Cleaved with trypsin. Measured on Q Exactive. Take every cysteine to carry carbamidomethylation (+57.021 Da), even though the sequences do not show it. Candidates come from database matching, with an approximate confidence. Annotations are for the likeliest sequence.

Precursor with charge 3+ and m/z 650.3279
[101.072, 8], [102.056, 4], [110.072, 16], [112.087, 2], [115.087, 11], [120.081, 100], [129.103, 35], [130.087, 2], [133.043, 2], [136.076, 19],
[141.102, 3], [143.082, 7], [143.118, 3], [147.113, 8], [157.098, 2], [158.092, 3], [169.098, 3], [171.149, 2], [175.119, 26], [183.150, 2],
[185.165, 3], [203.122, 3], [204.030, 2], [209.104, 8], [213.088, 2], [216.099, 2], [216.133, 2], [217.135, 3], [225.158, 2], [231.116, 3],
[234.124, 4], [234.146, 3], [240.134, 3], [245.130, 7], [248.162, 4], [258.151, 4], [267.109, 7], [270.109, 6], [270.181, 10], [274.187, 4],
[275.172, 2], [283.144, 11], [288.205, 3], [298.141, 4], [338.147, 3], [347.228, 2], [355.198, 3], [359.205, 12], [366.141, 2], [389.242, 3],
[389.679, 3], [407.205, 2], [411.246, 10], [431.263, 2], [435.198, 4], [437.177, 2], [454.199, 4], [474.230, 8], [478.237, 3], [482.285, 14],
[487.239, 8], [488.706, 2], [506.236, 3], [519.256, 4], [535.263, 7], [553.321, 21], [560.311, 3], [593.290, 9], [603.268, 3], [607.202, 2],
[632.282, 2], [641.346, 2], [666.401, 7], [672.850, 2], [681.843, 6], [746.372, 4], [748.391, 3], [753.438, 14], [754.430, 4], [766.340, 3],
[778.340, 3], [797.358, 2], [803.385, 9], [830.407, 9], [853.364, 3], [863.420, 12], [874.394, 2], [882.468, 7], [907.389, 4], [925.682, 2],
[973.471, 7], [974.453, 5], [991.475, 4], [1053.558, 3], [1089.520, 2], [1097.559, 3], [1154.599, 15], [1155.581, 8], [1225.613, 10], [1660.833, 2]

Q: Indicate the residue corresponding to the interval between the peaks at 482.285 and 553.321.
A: The residue matching the gap of 71.036 is alanine (A), residue mass 71.037.

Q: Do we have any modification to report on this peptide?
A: Nope.

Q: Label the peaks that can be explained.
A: 101.072 is imm. Q; 102.056 is imm. E; 110.072 is imm. H; 112.087 is imm. R-17; 115.087 is a2; 120.081 is imm. F; 141.102 is int. PA-28; 143.082 is b2; 158.092 is y1-17; 169.098 is int. PA; 175.119 is y1; 209.104 is int. HA; 216.099 is int. SQ; 217.135 is int. FP-28; 245.130 is int. FP; 267.109 is int. EH; 274.187 is y2; 298.141 is int. PAE; 338.147 is int. AEH; 411.246 is y3; 435.198 is int. PAEH; 482.285 is y4; 506.236 is int. PAEHA; 553.321 is y5; 666.401 is y6; 672.850 is y13-18^2; 681.843 is y13^2; 746.372 is y14^2; 753.438 is y7; 830.407 is y16^2; 882.468 is y8; 1097.559 is y10; 1154.599 is y11; 1225.613 is y12

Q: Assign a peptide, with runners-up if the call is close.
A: AAFPAEHAGSQESLAAHVR, 0.99

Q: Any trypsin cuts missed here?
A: Missed cleavages: none.

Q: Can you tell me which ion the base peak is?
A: The peak at m/z 120.081 is imm. F: the immonium ion of phenylalanine.

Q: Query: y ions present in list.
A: y1, y2, y3, y4, y5, y6, y7, y8, y10, y11, y12, y13, y14 and y16.